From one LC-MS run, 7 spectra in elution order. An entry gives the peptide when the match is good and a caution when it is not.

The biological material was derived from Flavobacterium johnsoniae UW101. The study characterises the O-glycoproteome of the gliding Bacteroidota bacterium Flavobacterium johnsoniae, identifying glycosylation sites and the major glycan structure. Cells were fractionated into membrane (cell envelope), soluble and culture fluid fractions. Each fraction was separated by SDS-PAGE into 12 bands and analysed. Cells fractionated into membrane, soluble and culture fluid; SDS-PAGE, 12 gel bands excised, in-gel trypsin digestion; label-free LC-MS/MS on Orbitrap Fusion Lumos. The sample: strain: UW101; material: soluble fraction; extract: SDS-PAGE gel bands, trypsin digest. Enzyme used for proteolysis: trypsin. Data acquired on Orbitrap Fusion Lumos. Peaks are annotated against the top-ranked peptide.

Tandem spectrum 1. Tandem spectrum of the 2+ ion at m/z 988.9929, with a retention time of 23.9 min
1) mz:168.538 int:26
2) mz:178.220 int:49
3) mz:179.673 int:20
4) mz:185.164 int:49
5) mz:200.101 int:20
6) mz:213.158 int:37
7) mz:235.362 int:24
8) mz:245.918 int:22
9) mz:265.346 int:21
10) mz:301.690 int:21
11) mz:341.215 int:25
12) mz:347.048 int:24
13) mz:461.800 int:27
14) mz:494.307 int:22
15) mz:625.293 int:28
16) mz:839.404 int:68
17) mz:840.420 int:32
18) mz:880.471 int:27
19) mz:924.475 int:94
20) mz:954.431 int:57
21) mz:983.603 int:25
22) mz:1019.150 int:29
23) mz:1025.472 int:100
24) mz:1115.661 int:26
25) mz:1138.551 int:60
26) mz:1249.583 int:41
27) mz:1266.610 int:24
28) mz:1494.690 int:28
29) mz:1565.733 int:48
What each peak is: 839.404 y7; 954.431 y8 +D; 1025.472 y9 +A; 1138.551 y10 +L; 1266.610 y11 +Q; 1494.690 y13 +NN; 1565.733 y14 +A; 213.158 b2 +VI; 341.215 b4 +AG; 1249.583 y11-NH3; 625.293 y11-NH3²⁺; 185.164 a2; 200.101 AGA internal
Top candidate: VIAGAANNQLADENVH[+57.0215]GAR
Confidence in the match: 70%

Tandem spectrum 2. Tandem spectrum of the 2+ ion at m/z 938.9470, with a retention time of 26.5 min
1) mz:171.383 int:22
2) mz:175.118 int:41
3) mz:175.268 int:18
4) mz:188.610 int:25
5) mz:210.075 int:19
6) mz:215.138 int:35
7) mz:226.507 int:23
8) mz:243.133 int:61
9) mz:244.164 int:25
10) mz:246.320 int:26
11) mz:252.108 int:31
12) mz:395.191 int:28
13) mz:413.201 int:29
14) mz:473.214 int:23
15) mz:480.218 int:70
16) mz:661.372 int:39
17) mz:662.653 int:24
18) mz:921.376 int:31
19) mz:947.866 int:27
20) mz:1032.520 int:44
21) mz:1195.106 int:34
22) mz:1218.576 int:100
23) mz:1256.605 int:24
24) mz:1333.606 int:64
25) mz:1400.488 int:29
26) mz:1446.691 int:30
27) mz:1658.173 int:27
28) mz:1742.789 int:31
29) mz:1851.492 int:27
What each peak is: 244.164 y2 +PK; 661.372 y5 +AW[+3.9949]R; 1032.520 y8 +NQE; 1218.576 y10 +GE; 1333.606 y11 +D; 1446.691 y12 +I; 243.133 b2 +IE; 413.201 b4-H2O; 215.138 a2
Top candidate: IETSIDGENQEAW[+3.9949]RPK
Confidence in the match: 40%

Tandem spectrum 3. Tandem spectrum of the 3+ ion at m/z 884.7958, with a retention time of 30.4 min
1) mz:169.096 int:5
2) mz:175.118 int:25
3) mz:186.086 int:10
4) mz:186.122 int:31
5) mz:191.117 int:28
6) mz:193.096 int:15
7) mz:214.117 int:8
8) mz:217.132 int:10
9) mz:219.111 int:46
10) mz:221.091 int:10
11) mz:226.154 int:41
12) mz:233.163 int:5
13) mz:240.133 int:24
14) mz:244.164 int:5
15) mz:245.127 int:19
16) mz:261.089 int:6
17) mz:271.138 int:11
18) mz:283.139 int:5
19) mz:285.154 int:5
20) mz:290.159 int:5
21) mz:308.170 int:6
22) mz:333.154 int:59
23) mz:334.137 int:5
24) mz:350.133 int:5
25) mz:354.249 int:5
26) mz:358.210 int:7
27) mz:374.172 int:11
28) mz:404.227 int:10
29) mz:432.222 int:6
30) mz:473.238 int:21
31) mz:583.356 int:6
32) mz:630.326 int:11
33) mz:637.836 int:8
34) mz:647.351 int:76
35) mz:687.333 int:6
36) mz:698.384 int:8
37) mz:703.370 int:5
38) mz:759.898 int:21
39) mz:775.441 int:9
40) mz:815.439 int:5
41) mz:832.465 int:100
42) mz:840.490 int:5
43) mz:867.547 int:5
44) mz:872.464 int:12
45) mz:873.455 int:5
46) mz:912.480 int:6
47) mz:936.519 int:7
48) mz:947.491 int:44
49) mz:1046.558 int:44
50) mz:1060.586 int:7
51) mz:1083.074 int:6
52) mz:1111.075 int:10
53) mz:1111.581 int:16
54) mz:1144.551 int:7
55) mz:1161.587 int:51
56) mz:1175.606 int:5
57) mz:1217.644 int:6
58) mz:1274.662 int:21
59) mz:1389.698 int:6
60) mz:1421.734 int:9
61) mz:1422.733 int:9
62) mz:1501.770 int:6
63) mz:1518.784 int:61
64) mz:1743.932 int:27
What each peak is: 175.118 y1 +R; 647.351 y5; 775.441 y6 +K; 832.465 y7 +G; 947.491 y8 +D; 1046.558 y9 +V; 1161.587 y10 +D; 1274.662 y11 +I; 637.836 y11²⁺; 1421.734 y12 +F; 1518.784 y13 +P; 759.898 y13²⁺; 1743.932 y15 +PK; 872.464 y15²⁺; 936.519 y16²⁺ +K; 1111.075 y19²⁺ +GYE; 1217.644 y21²⁺ +NV; 219.111 b2 +FA; 333.154 b3 +N; 432.222 b4 +V; 583.356 y5-CH4SO; 630.326 y5-NH3; 815.439 y7-NH3; 1144.551 y10-NH3; 1501.770 y13-NH3; 191.117 a2; 404.227 a4; 186.086 AN internal; 186.122 GK internal; 193.096 GY-CO internal; 214.117 NV internal; 217.132 PF-CO internal; 221.091 GY internal; 226.154 KP internal; 245.127 PF internal; 261.089 P[+15.9949]M[+15.9949] internal; 271.138 NVG internal; 285.154 ANV internal; 350.133 GYE internal; 354.249 KPK internal; 358.210 PFI internal; 374.172 P[+15.9949]M[+15.9949]I internal; 473.238 PFID internal; 687.333 PFIDVD internal; 698.384 PKPFID internal; 1111.581 y19²⁺ isotope; 1422.733 y12 isotope
Top candidate: FANVGYEKPKPFIDVDGKP[+15.9949]M[+15.9949]IVR
Confidence in the match: 70%

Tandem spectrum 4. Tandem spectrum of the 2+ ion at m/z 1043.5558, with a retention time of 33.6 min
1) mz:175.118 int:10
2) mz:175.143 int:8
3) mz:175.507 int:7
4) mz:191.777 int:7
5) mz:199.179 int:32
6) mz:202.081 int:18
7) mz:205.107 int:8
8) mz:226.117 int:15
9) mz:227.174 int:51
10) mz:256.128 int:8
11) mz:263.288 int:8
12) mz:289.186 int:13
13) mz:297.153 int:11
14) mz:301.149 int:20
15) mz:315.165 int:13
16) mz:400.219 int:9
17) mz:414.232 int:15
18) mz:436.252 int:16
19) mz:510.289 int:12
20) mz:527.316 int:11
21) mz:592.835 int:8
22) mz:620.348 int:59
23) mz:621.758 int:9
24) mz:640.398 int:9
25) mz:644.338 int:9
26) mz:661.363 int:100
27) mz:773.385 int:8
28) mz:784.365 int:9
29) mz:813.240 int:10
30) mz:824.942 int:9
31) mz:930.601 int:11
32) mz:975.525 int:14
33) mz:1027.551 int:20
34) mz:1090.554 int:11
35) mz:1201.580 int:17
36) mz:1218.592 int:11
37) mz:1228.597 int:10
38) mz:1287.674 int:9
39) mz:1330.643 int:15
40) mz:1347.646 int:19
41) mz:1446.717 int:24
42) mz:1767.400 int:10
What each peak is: no assignments
Top candidate: unknown

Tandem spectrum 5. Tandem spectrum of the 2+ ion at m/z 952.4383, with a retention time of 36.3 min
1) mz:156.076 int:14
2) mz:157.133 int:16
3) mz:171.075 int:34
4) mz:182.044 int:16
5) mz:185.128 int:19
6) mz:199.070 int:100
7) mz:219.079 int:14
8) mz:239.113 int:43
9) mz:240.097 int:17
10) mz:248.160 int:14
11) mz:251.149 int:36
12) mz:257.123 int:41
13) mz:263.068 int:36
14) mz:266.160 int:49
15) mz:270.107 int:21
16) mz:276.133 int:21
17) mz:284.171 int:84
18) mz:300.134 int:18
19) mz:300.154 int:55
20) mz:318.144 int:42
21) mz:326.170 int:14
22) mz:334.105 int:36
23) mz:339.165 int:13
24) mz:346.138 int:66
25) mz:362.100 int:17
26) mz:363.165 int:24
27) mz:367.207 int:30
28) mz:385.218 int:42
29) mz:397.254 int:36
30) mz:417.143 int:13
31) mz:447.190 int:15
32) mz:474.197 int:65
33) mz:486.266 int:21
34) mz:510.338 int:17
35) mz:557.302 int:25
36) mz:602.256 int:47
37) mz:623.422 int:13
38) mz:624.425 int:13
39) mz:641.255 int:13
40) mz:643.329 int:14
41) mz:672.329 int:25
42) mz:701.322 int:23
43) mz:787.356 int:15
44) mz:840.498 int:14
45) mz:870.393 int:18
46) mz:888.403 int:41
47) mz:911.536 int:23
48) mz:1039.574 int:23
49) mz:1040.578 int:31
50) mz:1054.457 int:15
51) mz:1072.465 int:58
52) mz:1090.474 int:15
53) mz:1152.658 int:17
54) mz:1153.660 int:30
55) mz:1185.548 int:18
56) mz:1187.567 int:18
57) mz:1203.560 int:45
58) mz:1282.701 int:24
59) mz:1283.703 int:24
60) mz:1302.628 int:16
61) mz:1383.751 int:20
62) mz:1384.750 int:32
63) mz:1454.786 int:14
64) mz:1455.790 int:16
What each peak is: no assignments
Top candidate: no peptide assigned

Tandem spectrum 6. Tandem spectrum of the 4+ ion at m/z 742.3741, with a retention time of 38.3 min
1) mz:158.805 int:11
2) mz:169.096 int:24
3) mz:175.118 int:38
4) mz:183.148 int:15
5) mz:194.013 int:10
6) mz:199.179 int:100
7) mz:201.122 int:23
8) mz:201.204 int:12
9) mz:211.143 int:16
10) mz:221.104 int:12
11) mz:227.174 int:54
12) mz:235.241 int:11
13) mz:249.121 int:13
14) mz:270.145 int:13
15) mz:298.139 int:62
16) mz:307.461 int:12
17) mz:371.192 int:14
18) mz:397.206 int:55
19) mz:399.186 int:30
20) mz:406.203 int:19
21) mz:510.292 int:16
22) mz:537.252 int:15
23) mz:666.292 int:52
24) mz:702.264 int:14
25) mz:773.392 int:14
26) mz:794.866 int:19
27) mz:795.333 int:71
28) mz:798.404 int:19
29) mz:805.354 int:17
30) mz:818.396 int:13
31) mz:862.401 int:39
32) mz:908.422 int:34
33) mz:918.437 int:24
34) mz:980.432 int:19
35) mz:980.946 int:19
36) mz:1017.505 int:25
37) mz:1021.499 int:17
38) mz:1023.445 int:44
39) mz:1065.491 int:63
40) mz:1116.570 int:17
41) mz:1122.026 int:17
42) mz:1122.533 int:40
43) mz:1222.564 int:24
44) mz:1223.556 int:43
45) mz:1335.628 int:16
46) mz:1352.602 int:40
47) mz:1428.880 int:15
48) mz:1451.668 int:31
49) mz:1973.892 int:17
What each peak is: 175.118 y1 +R; 537.252 y5; 666.292 y6 +E; 795.333 y7 +E; 908.422 y8 +I; 1023.445 y9 +D; 1223.556 y11 +SL; 1352.602 y12 +E; 1451.668 y13 +V; 794.866 y14²⁺ +H; 980.432 y18²⁺; 1065.491 y20²⁺ +GI; 1122.026 y21²⁺ +I; 227.174 b2 +LI; 199.179 a2; 169.096 PA internal; 201.122 SL internal; 270.145 TPA internal; 298.139 PAE internal; 397.206 PAEV internal; 399.186 TPAE internal; 510.292 PAEVI internal; 1122.533 y21²⁺ isotope
Top candidate: LITPAEVIGINGAEHVESLDIEEN[-17.0265]GAHR
Confidence in the match: 70%

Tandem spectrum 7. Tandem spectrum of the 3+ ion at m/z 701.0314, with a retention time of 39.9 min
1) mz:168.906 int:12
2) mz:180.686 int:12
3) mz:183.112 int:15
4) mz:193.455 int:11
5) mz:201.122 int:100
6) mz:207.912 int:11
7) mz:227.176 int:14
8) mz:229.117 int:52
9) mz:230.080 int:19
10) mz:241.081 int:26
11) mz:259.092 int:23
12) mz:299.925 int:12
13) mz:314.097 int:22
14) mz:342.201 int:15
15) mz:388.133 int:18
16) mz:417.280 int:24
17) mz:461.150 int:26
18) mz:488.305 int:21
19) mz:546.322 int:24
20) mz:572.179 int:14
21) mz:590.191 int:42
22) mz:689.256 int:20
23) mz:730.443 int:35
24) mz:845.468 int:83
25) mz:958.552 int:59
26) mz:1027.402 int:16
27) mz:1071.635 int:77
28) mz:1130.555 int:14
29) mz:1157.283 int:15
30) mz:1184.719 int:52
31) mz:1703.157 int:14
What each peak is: 417.280 y3 +NK[+28.0313]K; 546.322 y4 +E; 730.443 y6 +AI; 845.468 y7 +D; 958.552 y8 +L; 1071.635 y9 +L; 1184.719 y10 +I; 229.117 b2 +VE; 689.256 b6; 201.122 a2; 227.176 IL internal; 241.081 EE-H2O internal; 259.092 EE internal; 342.201 EVI internal; 388.133 EEE internal; 461.150 EDSE internal
Top candidate: VEDSEEEVILLDAIENK[+28.0313]K
Confidence in the match: 80%
Other contenders: VEDSEEEVILLDAIENKK[+28.0313] (10%)
These differ only in where the modification sits.
Protein's organism: Flavobacterium johnsoniae